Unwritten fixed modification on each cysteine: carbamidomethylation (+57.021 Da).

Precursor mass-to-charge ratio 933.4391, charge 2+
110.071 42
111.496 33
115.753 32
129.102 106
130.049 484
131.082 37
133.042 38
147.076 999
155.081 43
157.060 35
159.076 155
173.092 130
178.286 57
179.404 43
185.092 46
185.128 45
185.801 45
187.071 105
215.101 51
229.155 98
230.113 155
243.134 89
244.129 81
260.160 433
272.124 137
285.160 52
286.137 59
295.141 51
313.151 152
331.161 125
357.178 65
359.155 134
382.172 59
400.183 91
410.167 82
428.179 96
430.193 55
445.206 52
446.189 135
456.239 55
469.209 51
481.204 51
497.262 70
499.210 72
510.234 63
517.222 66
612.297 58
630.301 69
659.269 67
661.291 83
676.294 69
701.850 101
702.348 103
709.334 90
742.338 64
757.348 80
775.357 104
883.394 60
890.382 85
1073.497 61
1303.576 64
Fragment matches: 147.076 (y1) | 260.160 (y2) | 159.076 (b2) | 230.113 (b3) | 331.161 (b4) | 676.294 (b8) | 775.357 (b9) | 890.382 (b10) | 130.049 (y1-NH3) | 243.134 (y2-NH3) | 313.151 (b4-H2O) | 400.183 (b5-H2O) | 659.269 (b8-NH3) | 757.348 (b9-H2O) | 1303.576 (b15-H2O) | 131.082 (a2) | 155.081 (int. AT-H2O) | 173.092 (int. AT) | 185.128 (int. AL) | 187.071 (int. DA) | 215.101 (int. VD) | 244.129 (int. AAT) | 272.124 (int. GVD) | 286.137 (int. VDA) | 359.155 (int. GVDS)
Putative peptide: SAATSSNGVDSLSSGVDALQ (very likely)
Calculated mass: 1864.8650 Da | Share of listed intensity explained: 63% | Backbone bonds with an ion: 8 of 19 | Source protein: ABC transporter F family member 1 (ABCF1, Q9FJH6) | Position in protein: 31-50 | Neutral mass: 1864.864 Da | Termini: one end was not made by the enzyme

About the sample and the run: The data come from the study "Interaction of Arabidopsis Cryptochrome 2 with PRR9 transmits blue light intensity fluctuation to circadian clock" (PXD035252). Species sampled: Arabidopsis thaliana. Recorded for this sample: genotype: PRR9:PRR9-GFP transgenic; material: seedlings; treatment: blue light 40 µmol m-2 s-1; time: 5 h blue light from ZT0 (ZT5); medium: MS medium with 3% sucrose; extract: GFP-Trap immunoprecipitation of PRR9-GFP, on-bead trypsin digest. Digested with trypsin. MS instrument: Orbitrap Fusion Lumos | fragmentation: HCD.